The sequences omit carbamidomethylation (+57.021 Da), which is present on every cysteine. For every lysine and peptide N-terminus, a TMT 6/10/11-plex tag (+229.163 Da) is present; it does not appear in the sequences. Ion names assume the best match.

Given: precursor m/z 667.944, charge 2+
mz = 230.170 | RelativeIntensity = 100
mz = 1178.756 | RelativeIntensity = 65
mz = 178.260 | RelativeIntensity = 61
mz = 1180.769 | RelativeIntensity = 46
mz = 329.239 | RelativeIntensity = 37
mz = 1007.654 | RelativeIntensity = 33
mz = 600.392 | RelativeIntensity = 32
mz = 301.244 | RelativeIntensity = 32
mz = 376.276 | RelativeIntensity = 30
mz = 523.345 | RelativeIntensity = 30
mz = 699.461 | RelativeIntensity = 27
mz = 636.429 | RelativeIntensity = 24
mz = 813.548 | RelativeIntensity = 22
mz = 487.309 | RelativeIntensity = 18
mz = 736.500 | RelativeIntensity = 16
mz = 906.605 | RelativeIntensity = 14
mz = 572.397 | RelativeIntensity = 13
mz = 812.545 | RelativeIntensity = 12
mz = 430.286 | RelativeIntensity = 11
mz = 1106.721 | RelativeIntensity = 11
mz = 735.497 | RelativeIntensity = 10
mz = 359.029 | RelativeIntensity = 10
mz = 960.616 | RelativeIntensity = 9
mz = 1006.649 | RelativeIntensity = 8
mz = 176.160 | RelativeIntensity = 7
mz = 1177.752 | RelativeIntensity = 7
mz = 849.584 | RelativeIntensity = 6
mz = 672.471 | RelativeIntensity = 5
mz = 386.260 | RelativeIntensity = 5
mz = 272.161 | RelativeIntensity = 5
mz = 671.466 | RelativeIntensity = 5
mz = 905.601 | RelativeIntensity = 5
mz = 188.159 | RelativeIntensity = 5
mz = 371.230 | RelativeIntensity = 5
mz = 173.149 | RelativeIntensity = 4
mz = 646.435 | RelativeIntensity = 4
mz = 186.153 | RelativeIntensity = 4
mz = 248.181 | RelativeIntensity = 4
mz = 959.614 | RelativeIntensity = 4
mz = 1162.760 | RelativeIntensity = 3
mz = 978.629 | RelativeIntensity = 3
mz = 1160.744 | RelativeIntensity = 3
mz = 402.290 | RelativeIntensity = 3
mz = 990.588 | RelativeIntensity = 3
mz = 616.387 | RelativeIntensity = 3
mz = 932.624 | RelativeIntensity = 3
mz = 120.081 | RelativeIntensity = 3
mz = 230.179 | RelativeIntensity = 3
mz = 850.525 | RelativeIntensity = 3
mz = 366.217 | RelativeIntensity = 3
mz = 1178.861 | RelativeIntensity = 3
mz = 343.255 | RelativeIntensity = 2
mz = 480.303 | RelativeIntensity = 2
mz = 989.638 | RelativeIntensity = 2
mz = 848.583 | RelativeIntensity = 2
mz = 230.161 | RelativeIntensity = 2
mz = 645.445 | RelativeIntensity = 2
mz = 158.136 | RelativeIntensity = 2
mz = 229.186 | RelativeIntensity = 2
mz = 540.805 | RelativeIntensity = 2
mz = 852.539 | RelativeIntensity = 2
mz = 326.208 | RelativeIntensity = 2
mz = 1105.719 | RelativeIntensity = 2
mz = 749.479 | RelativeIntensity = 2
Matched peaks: 376.276 is y1 | 523.345 is y2 | 636.429 is y3 | 735.497 is y4 | 848.583 is y5 | 905.601 is y6 | 1006.649 is y7 | 329.239 is b1 | 430.286 is b2 | 487.309 is b3 | 600.392 is b4 | 699.461 is b5 | 812.545 is b6 | 959.614 is b7 | 301.244 is a1 | 402.290 is a2 | 572.397 is a4 | 671.466 is a5 | 272.161 is internal TGL | 371.230 is internal TGLV | 120.081 is imm. F | 230.170 is tag ion
Assignment: VTGLVLFK (confidence 0.99)
Elemental formula: C59[13C]8H113N11[15N]2O14 | Monoisotopic mass: 1333.8739 Da | Intensity explained: 51% | Measured neutral mass: 1333.873 Da

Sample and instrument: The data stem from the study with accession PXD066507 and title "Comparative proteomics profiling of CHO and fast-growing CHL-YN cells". The sample was taken from Cricetulus griseus. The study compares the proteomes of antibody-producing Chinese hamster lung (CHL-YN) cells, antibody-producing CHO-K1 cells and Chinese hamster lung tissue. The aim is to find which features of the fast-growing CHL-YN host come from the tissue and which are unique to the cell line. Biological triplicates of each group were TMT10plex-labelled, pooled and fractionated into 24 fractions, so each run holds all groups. Sample details: tmt channels: CHO-K1-IgG cells, CHL-YN-IgG cells, lung tissue (triplicates); fraction: 23. Enzymatic digestion was performed using trypsin. The instrument in this experiment was Orbitrap Fusion Lumos; ions were fragmented by HCD.